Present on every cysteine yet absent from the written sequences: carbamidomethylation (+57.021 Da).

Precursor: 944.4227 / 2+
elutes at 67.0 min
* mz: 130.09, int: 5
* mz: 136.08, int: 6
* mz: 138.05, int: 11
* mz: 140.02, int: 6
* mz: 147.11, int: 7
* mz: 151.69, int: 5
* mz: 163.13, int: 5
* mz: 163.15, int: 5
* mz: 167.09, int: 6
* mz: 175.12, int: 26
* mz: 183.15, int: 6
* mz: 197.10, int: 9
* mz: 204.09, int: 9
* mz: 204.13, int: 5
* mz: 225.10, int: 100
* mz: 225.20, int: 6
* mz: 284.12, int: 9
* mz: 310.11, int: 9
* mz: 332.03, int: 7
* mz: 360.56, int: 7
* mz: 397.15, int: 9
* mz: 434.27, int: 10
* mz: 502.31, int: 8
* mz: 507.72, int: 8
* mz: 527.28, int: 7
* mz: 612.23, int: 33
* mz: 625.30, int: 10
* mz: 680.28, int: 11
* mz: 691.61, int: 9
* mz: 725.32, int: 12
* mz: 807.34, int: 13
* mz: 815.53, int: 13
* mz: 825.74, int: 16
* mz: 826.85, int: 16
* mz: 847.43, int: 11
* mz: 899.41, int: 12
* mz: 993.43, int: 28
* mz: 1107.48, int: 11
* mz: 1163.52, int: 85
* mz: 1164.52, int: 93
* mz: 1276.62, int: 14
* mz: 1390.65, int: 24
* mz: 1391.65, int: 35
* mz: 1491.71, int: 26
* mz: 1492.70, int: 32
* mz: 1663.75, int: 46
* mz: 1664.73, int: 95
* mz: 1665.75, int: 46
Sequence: SHGDTNIGLWQQCTDR
Estimated probability: 0.99
Competing matches: none in contention
Mods: only the fixed ones; Molecular formula: C77H118N26O28S; Calculated monoisotopic mass: 1886.8330 Da; Intensity explained: 57%; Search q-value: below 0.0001
Assigned peaks: y1 175.12 | a2 197.10 | b2 225.10 | int. HGD 310.11 | b4 397.15 | b6 612.23 | b7 725.32 | y6 807.34 | y7 993.43 | y9 1163.52 | y9+i 1164.52 | y10 1276.62 | y11 1390.65 | y11+i 1391.65 | y12 1491.71 | y14 1663.75

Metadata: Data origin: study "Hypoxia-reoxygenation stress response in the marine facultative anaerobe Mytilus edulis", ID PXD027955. The sample was prepared from Mytilus edulis. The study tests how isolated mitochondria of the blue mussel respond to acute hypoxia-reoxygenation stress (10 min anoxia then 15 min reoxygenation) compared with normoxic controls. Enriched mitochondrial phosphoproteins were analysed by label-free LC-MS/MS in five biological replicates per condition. Recorded for this sample: material: digestive gland mitochondria; extract: phosphoprotein enrichment; treatment: normoxic control. The proteins had been digested by trypsin. Acquisition instrument: Q Exactive.